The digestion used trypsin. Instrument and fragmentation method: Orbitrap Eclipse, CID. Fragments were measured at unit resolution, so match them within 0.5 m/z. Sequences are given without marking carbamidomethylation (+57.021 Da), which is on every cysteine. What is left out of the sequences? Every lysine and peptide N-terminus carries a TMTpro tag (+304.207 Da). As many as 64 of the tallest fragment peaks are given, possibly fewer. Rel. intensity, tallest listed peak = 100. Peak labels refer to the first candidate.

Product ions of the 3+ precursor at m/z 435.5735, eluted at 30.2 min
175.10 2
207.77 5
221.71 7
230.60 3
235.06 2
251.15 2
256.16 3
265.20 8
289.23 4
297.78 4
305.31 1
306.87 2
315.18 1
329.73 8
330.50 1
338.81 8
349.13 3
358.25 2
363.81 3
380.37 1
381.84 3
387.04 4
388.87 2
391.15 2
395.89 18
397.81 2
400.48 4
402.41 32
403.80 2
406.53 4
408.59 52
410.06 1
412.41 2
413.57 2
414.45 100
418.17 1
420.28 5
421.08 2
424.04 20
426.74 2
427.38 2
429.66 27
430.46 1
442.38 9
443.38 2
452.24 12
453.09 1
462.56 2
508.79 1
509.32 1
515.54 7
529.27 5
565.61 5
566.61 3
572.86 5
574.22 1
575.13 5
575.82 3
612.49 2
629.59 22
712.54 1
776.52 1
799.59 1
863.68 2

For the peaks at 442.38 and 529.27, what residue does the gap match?
The spacing of 86.89 matches serine (S), whose residue mass is 87.03.

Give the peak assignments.
175.10: y1
289.23: y2
402.41: y3
515.54: y4
629.59: y5
442.38: b1
529.27: b2
338.81: b3²⁺
395.89: b4²⁺
452.24: b5²⁺
329.73: b3-H2O²⁺
414.45: a1
429.66: p-H2O³⁺
443.38: b1 M+1

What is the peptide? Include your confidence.
HSM[Oxidation]NILNR
Confidence: high, 99%

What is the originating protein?
ATP-dependent RNA helicase DDX19A (Ddx19a, Q61655), residues 446 to 453 (not unique: other genes encoding it, 1).

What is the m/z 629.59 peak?
Assignment for m/z 629.59: y5, i.e. the last 5 residues (NILNR), charge 1+.

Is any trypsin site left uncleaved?
None.